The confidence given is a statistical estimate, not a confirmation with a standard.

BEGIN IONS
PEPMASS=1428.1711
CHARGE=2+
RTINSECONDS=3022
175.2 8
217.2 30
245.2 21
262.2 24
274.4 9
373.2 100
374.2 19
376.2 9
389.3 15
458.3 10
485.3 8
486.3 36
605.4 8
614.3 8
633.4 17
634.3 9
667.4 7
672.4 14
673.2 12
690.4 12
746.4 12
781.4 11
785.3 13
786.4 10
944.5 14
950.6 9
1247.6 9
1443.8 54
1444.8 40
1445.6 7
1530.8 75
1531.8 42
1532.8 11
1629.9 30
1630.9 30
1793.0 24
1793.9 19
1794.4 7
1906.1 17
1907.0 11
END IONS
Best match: EGMPFQLFLYVSPVSSEYNQYNSR (99%)
Precursor error: +0.1 ppm
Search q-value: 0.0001
Organism: Apis mellifera
Residues the ladder does not order: E1-Q6, L7-F8, P13-V14, S15-E17, Q20-Y21
Peak assignments: 175.2 = y1, 245.2 = y2-NH3, 262.2 = y2, 376.2 = y3, 667.4 = y5, 672.4 = b6-H2O, 690.4 = b6, 781.4 = y6, 785.3 = b7-H2O, 944.5 = y7, 950.6 = b8, 1247.6 = y10, 1443.8 = y12, 1444.8 = y12+i, 1530.8 = y13, 1531.8 = y13+i, 1629.9 = y14, 1630.9 = y14+i, 1793.0 = y15, 1793.9 = y15+i, 1906.1 = y16, 1907.0 = y16+i

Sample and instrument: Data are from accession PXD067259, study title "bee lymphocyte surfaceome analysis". The sample under study is from Apis mellifera. Enzyme used for proteolysis: trypsin. For these measurements the instrument was Orbitrap Exploris 240 and fragmentation was done by HCD. Fragment m/z values are accurate only to about 0.5.